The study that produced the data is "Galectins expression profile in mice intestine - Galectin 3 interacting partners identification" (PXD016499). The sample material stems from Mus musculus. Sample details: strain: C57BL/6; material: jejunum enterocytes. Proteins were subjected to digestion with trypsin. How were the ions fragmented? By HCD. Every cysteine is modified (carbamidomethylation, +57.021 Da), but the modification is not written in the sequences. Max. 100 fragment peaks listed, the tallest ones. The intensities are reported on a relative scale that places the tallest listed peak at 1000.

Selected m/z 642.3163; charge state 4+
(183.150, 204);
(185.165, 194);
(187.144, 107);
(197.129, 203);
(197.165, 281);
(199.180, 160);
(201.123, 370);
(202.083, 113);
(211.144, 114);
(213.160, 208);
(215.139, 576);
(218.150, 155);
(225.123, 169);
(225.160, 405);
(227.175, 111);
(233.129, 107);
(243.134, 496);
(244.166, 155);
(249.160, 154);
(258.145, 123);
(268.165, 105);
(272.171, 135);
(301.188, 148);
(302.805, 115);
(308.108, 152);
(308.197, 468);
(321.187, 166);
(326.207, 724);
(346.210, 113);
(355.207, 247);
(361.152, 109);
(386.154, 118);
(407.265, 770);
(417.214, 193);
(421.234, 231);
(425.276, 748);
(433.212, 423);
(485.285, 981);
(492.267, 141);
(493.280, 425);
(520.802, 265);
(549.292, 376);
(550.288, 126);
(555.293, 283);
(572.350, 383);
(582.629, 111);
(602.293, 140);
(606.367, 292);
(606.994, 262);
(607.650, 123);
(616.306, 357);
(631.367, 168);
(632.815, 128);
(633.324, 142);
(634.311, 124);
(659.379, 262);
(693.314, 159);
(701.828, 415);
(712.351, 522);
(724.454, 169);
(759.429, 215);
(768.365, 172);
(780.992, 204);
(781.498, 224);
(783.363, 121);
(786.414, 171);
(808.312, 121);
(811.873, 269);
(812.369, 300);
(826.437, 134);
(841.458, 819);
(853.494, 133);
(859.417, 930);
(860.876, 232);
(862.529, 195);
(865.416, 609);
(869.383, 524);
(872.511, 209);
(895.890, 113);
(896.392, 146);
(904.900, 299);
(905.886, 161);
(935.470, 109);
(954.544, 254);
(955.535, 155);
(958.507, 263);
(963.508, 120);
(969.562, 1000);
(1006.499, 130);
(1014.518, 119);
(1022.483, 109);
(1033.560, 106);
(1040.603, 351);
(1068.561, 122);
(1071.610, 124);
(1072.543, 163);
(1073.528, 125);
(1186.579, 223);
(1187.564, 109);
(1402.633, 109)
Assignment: [+26.0157]-VVTVFSVADGYSENNVFYGHHAK
Conf.: very likely, 90%
Monoisotopic mass: 2565.2288 Da
Mass error: +2.8 ppm
Bond coverage: 19 of 22
From protein: WD repeat-containing protein 1 (Wdr1, O88342)
Location: 512-534
Taxon: Mus musculus
Observed mass: 2565.236 Da
Assigned peaks: 197.17 = a2+ | 201.12 = y2-NH3+ | 218.15 = y2+ | 225.16 = b2+ | 258.15 = int(SVA) | 308.20 = b3-H2O+ | 326.21 = b3+ | 355.21 = y3+ | 407.27 = b4-H2O+ | 425.28 = b4+ | 492.27 = y4+ | 549.29 = y5+ | 572.35 = b5+ | 659.38 = b6+ | 693.31 = y12-NH3++ | 701.83 = y12++ | 712.35 = y6+ | 783.36 = y13++ | 811.87 = y14++ | 812.37 = y14++ M+1 | 859.42 = y7+ | 860.88 = y15-NH3++ | 869.38 = y15++ | 895.89 = y16-H2O++ | 896.39 = y16-NH3++ | 904.90 = y16++ | 958.51 = y8+ | 1072.54 = y9+ | 1186.58 = y10+ | 1402.63 = y12+